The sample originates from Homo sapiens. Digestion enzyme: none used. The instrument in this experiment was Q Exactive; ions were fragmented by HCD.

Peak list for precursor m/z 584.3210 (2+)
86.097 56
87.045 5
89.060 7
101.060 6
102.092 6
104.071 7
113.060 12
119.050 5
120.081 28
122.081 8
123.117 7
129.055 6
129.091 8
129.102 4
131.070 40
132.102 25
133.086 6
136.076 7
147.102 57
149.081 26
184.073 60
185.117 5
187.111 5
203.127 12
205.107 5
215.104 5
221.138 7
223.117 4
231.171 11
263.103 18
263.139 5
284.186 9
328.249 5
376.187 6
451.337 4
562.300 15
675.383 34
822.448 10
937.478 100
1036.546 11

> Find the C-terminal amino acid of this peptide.
It is leucine or isoleucine (L/I).

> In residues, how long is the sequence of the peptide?
Length: 9 residues.

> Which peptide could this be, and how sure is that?
RELYLFDVL (prob. 90%)

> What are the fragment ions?
132.102 y1 +L; 231.171 y2 +V; 562.300 b4; 675.383 b5 +L; 822.448 b6 +F; 937.478 b7 +D; 1036.546 b8 +V; 215.104 internal DV; 263.103 internal FD; 376.187 internal LFD; 86.097 L/I immonium; 120.081 F immonium; 136.076 Y immonium